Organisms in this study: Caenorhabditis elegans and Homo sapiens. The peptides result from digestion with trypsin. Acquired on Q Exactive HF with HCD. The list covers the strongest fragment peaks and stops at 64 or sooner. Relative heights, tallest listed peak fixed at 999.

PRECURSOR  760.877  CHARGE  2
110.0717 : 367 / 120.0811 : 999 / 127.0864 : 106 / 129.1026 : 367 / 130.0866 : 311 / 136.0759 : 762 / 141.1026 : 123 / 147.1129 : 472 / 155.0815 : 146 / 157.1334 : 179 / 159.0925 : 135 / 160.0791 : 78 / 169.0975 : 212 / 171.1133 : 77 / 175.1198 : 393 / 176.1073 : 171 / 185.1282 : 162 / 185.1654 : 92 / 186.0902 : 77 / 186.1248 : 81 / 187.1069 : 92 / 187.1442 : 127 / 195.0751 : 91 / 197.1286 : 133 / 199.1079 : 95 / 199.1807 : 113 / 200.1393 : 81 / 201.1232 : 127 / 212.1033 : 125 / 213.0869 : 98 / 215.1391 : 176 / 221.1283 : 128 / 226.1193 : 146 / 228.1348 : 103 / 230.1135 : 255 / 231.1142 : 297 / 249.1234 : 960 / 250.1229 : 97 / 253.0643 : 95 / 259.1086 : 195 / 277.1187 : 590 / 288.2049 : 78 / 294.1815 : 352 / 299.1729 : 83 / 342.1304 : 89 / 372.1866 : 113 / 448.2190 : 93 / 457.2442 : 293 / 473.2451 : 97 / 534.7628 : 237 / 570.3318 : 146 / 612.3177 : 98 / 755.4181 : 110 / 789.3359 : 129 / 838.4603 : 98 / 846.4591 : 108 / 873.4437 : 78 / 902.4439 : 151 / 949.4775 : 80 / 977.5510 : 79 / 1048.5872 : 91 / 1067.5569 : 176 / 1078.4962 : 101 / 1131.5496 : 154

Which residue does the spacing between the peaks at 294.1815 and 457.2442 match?
The match is tyrosine (Y): gap 163.0627, residue mass 163.0633.

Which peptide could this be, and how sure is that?
EFITQM(ox)NALYFK
Confidence in the match: 0.99

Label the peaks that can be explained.
Imm-F 120.08, y1-H2O 129.10, y1-NH3 130.09, Imm-Y 136.08, y1 147.11, internal AL-CO 157.13, internal AL 185.13, internal IT-CO 187.14, internal IT-H2O 197.13, internal TQ-H2O 212.10, internal IT 215.14, internal TQ 230.11, a2 249.12, b2-H2O 259.11, b2 277.12, y2 294.18, internal NAL 299.17, y3 457.24, b4-H2O 473.25, y4 570.33, y7 902.44, y9-CH4SO 1067.56, y9 1131.55

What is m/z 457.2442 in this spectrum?
The peak at m/z 457.2442 belongs to y3, i.e. the last 3 residues (YFK), charge 1+.

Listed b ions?
b2.

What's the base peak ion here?
What appears at m/z 120.0811 is Imm-F, namely the immonium ion of phenylalanine.

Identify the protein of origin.
Serine protease K12H4.7 (CELE_F19C7.2, Q19589, Caenorhabditis elegans), residues 162 to 173.